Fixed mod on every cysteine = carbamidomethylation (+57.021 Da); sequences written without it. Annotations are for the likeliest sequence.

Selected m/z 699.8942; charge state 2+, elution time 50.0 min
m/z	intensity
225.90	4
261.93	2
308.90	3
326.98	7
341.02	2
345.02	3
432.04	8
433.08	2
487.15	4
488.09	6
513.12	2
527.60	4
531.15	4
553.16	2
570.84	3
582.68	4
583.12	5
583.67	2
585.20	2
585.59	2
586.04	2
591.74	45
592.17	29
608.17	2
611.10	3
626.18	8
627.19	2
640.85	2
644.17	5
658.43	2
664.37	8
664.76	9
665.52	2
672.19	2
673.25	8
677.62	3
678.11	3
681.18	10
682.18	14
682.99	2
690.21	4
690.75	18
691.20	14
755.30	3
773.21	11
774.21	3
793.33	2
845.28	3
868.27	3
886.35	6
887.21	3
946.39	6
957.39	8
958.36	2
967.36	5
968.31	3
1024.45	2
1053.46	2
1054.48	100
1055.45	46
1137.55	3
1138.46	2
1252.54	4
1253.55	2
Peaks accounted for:
ion	m/z
y2	261.93
y4	432.04
y5	531.15
y6	644.17
y7	773.21
y8	886.35
y9	957.39
y10	1054.48
y10^2+	527.60
y11^2+	591.74
b3	345.02
b6	626.18
b9	967.36
b10	1024.45
b11	1137.55
b12	1252.54
b3-18	326.98
b6-18	608.17
prec-18^2+	690.75
y4 isotope	433.08
y7 isotope	774.21
y8 isotope	887.21
y9 isotope	958.36
b9 isotope	968.31
y10 isotope	1055.45
b11 isotope	1138.46
b12 isotope	1253.55
Leading candidate: TDKPAIELVGIDK
Probability: 99%
Mods: none
Monoisotopic mass: 1397.7766 Da
Precursor error: -2.0 ppm
Intensity explained: 64%
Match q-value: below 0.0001
Neutral mass: 1397.774 Da

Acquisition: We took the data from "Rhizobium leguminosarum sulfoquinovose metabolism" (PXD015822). Material from Rhizobium cf. leguminosarum was analysed. Enzyme used for proteolysis: trypsin. Precursors were fragmented using CID; instrument: LTQ Orbitrap Elite. Fragments were measured at unit resolution, so match them within 0.5 m/z.